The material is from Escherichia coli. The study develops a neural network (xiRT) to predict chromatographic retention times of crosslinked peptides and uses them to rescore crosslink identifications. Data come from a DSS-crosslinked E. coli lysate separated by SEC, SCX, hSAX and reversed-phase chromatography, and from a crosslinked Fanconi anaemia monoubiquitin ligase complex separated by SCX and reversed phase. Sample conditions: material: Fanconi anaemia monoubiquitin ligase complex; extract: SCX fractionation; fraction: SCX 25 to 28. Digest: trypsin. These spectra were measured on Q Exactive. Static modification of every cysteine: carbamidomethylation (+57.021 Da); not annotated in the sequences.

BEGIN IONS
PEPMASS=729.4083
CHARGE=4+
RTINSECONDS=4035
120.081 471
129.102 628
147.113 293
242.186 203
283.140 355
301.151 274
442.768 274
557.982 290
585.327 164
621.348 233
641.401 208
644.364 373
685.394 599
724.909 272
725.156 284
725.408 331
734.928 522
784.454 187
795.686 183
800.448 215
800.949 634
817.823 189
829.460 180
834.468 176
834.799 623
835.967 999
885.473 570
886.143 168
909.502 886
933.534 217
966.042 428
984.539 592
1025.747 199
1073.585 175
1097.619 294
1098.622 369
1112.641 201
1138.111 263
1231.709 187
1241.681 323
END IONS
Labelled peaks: {"immonium F": 120.081, "y1-H2O": 129.102, "y1": 147.113, "y2-H2O": 242.186, "b3-H2O": 283.140, "b3": 301.151, "y8^2": 442.768, "y11^2": 621.348, "b6": 641.401, "y17^3": 644.364, "y12^2": 685.394, "parent-H2O^4": 724.909, "parent-NH3^4": 725.156, "parent-NH3^4+i": 725.408, "y13^2": 734.928, "y14^2": 800.448, "y22^3": 834.468, "y15^2": 835.967, "b8": 885.473, "y16^2": 909.502, "y17^2": 966.042, "b9": 984.539, "b10": 1097.619, "b10+i": 1098.622, "y10": 1112.641, "y11": 1241.681}
Candidates: {"ATQIKVEDVLFAMVKEVENRPAVSLK": 0.99}
Modifications: none
Molecular formula: C130H220N34O39S
Calculated mass: 2913.5998 Da
Error: +1.5 ppm
Source protein: Uncharacterized protein YjbR (yjbR, P0AF51)
Protein positions: 26-51
Species: Escherichia coli
Residues the ladder does not order: A1-Q3, K5-V6, E7-D8, V17-E18, N19-L25